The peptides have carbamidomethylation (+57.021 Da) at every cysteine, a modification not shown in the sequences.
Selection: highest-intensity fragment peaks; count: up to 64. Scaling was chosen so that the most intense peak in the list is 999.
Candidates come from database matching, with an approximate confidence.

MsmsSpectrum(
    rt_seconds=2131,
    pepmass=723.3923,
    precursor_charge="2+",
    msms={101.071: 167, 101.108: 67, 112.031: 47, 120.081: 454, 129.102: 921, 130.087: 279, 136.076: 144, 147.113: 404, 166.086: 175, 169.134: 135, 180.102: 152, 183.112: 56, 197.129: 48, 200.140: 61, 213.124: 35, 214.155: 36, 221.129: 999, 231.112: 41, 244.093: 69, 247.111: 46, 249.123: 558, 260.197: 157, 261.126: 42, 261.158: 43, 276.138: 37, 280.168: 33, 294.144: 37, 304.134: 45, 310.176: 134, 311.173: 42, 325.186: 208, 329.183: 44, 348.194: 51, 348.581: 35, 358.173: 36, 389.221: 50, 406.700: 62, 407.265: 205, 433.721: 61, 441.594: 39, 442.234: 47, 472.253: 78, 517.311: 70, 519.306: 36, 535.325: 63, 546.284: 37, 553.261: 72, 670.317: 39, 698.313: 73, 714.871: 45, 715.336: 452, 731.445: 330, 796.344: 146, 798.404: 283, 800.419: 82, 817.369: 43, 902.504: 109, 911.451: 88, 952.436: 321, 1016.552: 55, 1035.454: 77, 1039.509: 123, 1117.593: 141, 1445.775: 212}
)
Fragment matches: 147.113 -> y1 +K, 260.197 -> y2 +L, 407.265 -> y3 +F, 535.325 -> y4 +Q, 731.445 -> y6 +PV, 902.504 -> y8 +GN, 1016.552 -> y9 +N, 1117.593 -> y10 +T, 200.140 -> b2 +KA, 329.183 -> b3 +E, 715.336 -> b7, 358.173 -> b7^2, 406.700 -> b8^2 +P, 911.451 -> b9 +V, 1039.509 -> b10 +Q, 129.102 -> y1-18, 130.087 -> y1-17, 517.311 -> y4-18, 183.112 -> b2-17, 311.173 -> b3-18, 698.313 -> b7-17, 101.108 -> a1, 714.871 -> precursor-17^2, 1445.775 -> precursor, 325.186 -> PVQ internal, 389.221 -> QFL internal, 472.253 -> PVQF internal, 101.071 -> immonium Q, 120.081 -> immonium F
Suggested sequence: KAETNGNPVQFLK
Conf.: 0.99
Next best: n/a
Mods: none; Formula: C64H104N18O20; Calculated mass: 1444.7674 Da; Cleavages seen: 10 of 12; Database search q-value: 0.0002; Protein match: Nucleoside transporter/FeoB GTPase Gate domain-containing protein (TPE_2781, S6A2C5); Precursor neutral mass: 1444.770 Da; Residues the ladder does not order: K1-A2, G6-N7
Likely also present: TFVM(+15.99)GVNENEYK, charge 2, m/z 723.83; its peaks: 249.123 -> b2, 310.176 -> y2, 348.194 -> b3, 553.261 -> y4, 796.344 -> y6, 952.436 -> y8

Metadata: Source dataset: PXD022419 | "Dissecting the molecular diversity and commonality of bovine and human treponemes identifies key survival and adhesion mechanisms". The sample: organism: Treponema pedis; material: cell pellet. Proteins were digested with trypsin. Measured on Q Exactive.